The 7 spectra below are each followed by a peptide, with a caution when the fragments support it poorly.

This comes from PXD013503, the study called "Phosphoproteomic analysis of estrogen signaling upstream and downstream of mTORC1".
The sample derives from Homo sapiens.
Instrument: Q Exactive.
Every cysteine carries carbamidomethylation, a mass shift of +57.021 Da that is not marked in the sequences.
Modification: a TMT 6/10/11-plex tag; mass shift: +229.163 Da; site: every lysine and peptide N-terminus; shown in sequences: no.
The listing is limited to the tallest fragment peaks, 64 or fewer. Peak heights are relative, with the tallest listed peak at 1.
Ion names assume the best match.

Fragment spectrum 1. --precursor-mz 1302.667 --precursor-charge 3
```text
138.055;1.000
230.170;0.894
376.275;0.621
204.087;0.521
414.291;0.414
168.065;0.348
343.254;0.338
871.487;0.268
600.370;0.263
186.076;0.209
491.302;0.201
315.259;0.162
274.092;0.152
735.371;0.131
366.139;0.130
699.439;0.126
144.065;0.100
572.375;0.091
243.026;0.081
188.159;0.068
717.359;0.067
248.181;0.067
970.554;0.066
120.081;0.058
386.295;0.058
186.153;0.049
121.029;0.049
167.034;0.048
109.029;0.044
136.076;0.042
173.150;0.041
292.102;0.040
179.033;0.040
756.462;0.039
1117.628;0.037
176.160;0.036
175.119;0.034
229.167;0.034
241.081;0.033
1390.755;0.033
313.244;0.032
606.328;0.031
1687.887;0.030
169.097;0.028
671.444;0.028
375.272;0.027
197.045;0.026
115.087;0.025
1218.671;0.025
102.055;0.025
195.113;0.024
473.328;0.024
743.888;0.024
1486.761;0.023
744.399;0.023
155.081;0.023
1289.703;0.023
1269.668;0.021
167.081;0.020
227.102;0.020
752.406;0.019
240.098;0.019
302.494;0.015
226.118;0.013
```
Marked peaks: no ion series assigned
Best candidate: no peptide assigned

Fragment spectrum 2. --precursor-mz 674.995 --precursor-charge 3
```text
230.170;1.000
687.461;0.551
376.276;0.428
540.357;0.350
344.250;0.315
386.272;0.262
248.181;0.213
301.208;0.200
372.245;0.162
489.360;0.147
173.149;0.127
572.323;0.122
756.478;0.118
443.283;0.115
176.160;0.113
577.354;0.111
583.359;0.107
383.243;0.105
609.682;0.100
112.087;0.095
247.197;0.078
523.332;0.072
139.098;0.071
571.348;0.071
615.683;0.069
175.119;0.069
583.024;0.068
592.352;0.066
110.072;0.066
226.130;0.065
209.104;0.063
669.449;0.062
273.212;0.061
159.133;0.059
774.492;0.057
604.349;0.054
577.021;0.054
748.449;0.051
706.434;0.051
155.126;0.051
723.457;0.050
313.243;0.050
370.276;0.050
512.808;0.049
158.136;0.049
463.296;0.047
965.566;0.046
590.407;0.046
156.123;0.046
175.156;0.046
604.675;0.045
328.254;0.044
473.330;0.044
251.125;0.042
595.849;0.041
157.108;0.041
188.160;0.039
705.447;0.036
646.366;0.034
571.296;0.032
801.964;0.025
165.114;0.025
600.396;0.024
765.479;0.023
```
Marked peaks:
y1 +K	376.28
y2 +I	489.36
y3 +T	590.41
y4 +P	687.46
b1 +R	386.27
b2 +H	523.33
y4-18	669.45
y5-98	756.48
b3-98	592.35
b4-98	748.45
H immonium	110.07
R-17 immonium	112.09
cleaved tag	230.17
Best candidate: RHS[Phospho]RS[Phospho]RS[Phospho]PTIK, 0.99

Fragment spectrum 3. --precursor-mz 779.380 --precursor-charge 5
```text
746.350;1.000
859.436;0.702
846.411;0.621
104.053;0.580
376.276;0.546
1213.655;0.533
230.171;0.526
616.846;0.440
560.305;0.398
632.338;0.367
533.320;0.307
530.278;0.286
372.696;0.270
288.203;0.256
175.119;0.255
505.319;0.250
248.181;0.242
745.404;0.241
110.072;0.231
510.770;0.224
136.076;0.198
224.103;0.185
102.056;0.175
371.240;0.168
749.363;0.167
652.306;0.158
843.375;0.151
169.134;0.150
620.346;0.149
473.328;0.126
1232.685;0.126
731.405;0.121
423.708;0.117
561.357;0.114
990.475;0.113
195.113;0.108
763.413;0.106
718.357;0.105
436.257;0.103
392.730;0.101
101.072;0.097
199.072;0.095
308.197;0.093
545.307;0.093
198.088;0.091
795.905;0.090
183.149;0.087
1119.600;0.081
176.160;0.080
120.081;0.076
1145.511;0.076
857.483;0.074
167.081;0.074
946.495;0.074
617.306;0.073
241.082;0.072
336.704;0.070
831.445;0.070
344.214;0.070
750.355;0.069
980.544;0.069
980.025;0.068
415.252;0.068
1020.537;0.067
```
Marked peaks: no ion series assigned
Best candidate: unidentified

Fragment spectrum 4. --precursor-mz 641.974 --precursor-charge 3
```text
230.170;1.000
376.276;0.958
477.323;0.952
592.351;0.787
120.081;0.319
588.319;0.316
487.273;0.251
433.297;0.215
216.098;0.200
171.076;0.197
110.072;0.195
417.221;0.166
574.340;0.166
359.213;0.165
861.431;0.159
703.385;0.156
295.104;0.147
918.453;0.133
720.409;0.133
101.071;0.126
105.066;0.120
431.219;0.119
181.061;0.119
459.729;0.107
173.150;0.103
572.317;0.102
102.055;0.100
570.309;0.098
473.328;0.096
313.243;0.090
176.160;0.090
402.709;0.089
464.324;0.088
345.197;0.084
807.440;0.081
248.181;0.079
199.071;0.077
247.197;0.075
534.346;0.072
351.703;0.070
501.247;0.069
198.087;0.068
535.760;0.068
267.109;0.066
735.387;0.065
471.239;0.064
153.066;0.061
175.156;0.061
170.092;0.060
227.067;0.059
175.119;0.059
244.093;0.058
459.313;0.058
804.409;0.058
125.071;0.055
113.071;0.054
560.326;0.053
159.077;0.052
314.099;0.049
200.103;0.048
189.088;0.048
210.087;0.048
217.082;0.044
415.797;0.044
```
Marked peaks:
y1 +K	376.28
y2 +T	477.32
y3 +D	592.35
y4 +Q	720.41
y5 +S	807.44
b1 +E	359.21
b2 +Q	487.27
b3 +T	588.32
b4 +F	735.39
y2-18	459.31
y3-18	574.34
y4-17	703.39
y4-18^2	351.70
b3-18	570.31
b5-98	804.41
b6-98	861.43
b7-98	918.45
a3	560.33
internal-GT	159.08
internal-TS-18	171.08
internal-TS	189.09
internal-SQ-18	198.09
internal-DT-18	199.07
internal-SQ	216.10
internal-DT	217.08
internal-QD	244.09
Q immonium	101.07
E immonium	102.06
F immonium	120.08
cleaved tag	230.17
Best candidate: EQTFS[Phospho]GGTSQDTK, 0.98

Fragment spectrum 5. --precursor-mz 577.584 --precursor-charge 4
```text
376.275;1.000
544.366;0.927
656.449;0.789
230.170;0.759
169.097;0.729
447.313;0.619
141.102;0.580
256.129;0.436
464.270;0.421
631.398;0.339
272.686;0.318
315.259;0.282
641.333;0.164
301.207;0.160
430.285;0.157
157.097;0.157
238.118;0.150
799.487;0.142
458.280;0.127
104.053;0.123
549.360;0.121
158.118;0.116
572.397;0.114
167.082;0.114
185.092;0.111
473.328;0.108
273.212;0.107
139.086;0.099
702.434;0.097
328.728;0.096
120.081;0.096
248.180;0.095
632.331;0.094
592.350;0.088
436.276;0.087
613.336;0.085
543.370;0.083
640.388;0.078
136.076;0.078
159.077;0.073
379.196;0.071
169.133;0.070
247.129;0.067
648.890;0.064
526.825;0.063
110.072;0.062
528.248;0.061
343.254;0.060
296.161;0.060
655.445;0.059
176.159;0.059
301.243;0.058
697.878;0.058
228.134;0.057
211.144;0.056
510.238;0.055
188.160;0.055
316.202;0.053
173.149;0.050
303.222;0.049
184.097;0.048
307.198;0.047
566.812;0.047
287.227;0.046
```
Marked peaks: no ion series assigned
Best candidate: no reliable match

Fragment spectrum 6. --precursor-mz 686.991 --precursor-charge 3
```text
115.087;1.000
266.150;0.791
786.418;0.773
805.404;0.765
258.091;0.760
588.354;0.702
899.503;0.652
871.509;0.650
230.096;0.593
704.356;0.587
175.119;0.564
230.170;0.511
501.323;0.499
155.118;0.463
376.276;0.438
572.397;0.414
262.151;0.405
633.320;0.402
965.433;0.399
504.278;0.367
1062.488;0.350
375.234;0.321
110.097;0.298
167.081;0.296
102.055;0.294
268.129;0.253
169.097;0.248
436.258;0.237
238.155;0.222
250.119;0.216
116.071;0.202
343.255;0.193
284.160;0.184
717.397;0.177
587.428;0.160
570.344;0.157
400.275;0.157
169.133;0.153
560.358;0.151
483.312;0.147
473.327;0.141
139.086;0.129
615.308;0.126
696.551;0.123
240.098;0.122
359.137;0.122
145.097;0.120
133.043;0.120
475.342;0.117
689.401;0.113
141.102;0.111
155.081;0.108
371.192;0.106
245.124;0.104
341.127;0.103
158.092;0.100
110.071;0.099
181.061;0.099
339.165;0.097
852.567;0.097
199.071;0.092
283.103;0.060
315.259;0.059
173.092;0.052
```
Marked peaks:
y1 +R	175.12
y2 +S	262.15
y3 +L	375.23
y4 +E	504.28
y5 +E	633.32
y6 +A	704.36
y7 +T	805.40
y8 +C	965.43
y9 +P	1062.49
b1 +L	343.26
b2 +G	400.28
b3 +T	501.32
b4 +S	588.35
b5 +E	717.40
y1-17	158.09
y2-17	245.12
y5-18	615.31
b3-18	483.31
b4-18	570.34
b6-98	786.42
b7-98	899.50
a1	315.26
a3	473.33
a4	560.36
a5	689.40
internal-TA-28	145.10
internal-TA-18	155.08
internal-TA	173.09
internal-PC-28	230.10
internal-PC	258.09
internal-PCT-18	341.13
internal-PCT	359.14
E immonium	102.06
C(cam) immonium	133.04
cleaved tag	230.17
Best candidate: LGTSES[Phospho]LPCTAEELSR, 0.99

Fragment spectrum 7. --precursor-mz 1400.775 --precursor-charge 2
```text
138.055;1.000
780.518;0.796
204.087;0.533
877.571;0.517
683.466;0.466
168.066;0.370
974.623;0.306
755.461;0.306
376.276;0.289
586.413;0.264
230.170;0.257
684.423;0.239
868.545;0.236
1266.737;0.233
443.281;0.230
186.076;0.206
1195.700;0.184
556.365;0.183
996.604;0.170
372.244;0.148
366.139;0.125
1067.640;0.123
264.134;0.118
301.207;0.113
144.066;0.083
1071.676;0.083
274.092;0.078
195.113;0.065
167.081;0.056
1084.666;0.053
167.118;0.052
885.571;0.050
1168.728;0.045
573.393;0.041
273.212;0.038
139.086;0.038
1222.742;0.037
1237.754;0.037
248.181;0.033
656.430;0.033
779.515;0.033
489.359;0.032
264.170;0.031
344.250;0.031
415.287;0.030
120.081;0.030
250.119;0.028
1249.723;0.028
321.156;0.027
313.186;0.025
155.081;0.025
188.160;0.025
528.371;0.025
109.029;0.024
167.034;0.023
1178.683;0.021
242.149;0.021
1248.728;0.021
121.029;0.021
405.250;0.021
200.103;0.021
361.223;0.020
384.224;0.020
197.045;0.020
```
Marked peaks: no ion series assigned
Best candidate: unidentified